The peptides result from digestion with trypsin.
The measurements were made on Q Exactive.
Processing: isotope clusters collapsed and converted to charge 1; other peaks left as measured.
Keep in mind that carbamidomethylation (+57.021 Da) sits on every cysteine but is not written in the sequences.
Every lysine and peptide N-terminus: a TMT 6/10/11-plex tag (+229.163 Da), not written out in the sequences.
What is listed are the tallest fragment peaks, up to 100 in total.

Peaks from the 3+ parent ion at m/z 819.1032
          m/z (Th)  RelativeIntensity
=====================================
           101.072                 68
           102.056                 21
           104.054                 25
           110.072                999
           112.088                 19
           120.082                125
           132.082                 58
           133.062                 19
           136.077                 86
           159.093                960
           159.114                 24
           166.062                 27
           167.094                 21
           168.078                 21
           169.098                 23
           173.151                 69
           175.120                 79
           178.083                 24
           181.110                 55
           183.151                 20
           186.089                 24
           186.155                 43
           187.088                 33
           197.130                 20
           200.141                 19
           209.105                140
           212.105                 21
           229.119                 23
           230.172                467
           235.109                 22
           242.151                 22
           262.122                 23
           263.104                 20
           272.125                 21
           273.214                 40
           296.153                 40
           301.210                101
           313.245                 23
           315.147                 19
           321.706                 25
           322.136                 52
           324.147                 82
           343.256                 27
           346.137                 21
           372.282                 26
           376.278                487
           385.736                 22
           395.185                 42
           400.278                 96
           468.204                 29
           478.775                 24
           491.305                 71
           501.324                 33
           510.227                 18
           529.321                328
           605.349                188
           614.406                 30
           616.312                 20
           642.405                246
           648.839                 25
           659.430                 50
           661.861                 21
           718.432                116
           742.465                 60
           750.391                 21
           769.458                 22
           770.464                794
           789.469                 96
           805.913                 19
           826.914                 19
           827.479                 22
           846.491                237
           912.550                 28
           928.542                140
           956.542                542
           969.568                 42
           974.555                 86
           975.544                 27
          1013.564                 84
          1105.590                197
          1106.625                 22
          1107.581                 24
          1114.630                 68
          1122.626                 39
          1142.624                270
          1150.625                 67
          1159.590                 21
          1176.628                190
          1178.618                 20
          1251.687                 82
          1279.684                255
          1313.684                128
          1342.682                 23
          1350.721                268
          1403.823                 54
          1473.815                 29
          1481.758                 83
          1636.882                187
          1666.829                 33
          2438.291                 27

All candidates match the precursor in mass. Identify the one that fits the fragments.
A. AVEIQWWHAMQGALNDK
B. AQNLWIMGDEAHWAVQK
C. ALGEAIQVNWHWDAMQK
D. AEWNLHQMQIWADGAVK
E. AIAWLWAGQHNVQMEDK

A
Matched b and y fragment ions: 22 for A, 2 for B, 3 for C, 6 for D and 3 for E.

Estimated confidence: 99%
Fragment assignments:
110.072  Imm-H
159.093  Imm-W
770.464  b5+
956.542  b6+
376.278  y1+
230.172  whole tag
529.321  b3+
1142.624  b7+
1350.721  b9+
1279.684  b8+
642.405  b4+
846.491  y6+
1105.590  y8+
1176.628  y9+
605.349  y3+
209.105  int HA
1313.684  y10+
718.432  y4+
301.210  b1+
789.469  y5+
400.278  b2+
974.555  y7+
1481.758  b10+
324.147  int WH
1251.687  a8+
491.305  y2+
101.072  Imm-Q
1114.630  a7+
742.465  a5+
181.110  int HA-CO
395.185  int WHA
296.153  int WH-CO
273.214  a1+
501.324  a3+
1666.829  b12+
614.406  a4+
468.204  int HAMQ
372.282  a2+
104.054  Imm-M
648.839  y10-NH3++
186.089  int QG
478.775  y7-H2O++
229.119  int VE
242.151  int IQ
750.391  y11++
102.056  Imm-E
315.147  int QW
510.227  int WWH